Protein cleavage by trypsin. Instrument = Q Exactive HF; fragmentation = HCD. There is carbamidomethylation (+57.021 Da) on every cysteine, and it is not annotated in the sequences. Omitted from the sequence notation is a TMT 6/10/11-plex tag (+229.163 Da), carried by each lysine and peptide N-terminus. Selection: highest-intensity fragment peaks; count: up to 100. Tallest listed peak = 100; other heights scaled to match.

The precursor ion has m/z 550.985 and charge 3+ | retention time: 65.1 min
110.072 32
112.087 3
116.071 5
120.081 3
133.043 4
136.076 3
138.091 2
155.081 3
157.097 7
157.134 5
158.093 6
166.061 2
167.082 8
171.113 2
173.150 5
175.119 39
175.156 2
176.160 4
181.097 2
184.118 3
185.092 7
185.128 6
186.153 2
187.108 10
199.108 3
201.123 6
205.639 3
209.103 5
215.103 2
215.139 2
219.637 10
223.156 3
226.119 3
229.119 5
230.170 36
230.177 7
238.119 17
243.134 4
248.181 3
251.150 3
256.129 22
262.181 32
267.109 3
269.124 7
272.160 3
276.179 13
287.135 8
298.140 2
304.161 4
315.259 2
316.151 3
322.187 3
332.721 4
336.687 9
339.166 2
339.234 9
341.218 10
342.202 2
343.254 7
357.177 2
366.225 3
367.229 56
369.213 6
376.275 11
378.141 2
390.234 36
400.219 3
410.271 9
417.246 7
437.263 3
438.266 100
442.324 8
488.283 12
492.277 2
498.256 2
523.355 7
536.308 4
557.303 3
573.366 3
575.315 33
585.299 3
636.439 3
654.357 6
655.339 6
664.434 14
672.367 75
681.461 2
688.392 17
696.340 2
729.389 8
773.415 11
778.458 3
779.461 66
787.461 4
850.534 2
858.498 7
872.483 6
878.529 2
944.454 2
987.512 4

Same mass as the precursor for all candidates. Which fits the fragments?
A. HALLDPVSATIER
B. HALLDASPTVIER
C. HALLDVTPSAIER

Answer: C, HALLDVTPSAIER.

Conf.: firm
Identified fragments: 175.119 (y1) | 304.161 (y2) | 417.246 (y3) | 488.283 (y4) | 575.315 (y5) | 672.367 (y6) | 336.687 (y6^2) | 773.415 (y7) | 872.483 (y8) | 987.512 (y9) | 367.229 (b1) | 184.118 (b1^2) | 438.266 (b2) | 219.637 (b2^2) | 276.179 (b3^2) | 664.434 (b4) | 332.721 (b4^2) | 779.461 (b5) | 390.234 (b5^2) | 878.529 (b6) | 158.093 (y1-17) | 287.135 (y2-17) | 400.219 (y3-17) | 557.303 (y5-18) | 654.357 (y6-18) | 655.339 (y6-17) | 339.234 (a1) | 410.271 (a2) | 523.355 (a3) | 636.439 (a4) | 850.534 (a6) | 157.097 (int. PS-28) | 157.134 (int. AL-28) | 167.082 (int. PS-18) | 171.113 (int. TP-28) | 181.097 (int. TP-18) | 185.092 (int. PS) | 185.128 (int. AL) | 187.108 (int. DV-28) | 199.108 (int. TP) | 201.123 (int. VT) | 215.103 (int. DV) | 215.139 (int. IE-28) | 229.119 (int. LD) | 238.119 (int. PSA-18) | 243.134 (int. IE) | 256.129 (int. PSA) | 272.160 (int. SAI) | 298.140 (int. DVT-18) | 316.151 (int. DVT) | 342.202 (int. LLD) | 357.177 (int. TPSA) | 369.213 (int. PSAI) | 498.256 (int. PSAIE) | 110.072 (imm H) | 112.087 (imm R-17) | 230.170 (tag ion)